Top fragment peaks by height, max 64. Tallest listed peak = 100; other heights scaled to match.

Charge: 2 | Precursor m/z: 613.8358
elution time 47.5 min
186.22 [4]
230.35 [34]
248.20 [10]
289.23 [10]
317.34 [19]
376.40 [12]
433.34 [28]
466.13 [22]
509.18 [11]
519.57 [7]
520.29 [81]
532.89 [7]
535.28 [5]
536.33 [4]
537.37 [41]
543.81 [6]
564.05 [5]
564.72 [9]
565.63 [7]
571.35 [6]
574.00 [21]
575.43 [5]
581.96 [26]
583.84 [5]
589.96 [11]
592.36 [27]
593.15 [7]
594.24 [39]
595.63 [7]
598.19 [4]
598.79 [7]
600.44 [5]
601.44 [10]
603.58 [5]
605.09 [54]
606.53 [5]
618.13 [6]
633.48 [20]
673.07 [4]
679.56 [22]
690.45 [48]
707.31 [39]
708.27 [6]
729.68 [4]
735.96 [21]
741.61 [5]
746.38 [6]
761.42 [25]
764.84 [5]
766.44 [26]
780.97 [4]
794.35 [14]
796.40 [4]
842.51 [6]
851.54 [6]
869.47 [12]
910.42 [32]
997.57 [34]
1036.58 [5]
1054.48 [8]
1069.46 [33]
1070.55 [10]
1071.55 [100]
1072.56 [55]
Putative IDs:
1. [TMT6plex]-SC[Methylthio]AGISGK[TMT6plex] (confidence 0.99)
Modified residues: a TMT 6/10/11-plex tag on the N-terminus, methylthio (MMTS) blocking on C2 and a TMT 6/10/11-plex tag on K8; Chemical formula: C45[13C]8H93N11[15N]2O15S2; Calculated mass: 1225.6565 Da; Mass error: +0.5 ppm; Intensity explained: 44%; Observed mass: 1225.657 Da
Assignments:
* 376.40 = y1 +K[TMT6plex]
* 433.34 = y2 +G
* 520.29 = y3 +S
* 633.48 = y4 +I
* 690.45 = y5 +G
* 761.42 = y6 +A
* 910.42 = y7 +C[Methylthio]
* 466.13 = b2 +[TMT6plex]-SC[Methylthio]
* 537.37 = b3 +A
* 594.24 = b4 +G
* 707.31 = b5 +I
* 794.35 = b6 +S
* 289.23 = a1
* 509.18 = a3
* 317.34 = y4 2+ or b1
* 605.09 = precursor-H2O 2+
* 708.27 = b5 iso1

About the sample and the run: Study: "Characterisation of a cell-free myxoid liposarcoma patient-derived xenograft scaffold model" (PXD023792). Species of origin: Homo sapiens. Experimental condition: material: decellularised tumour scaffold; clinical group: myxoid liposarcoma. Protease for the digest: trypsin. Spectra were acquired by CID fragmentation; the instrument was Orbitrap Fusion. Fragment tolerance: 0.5 m/z.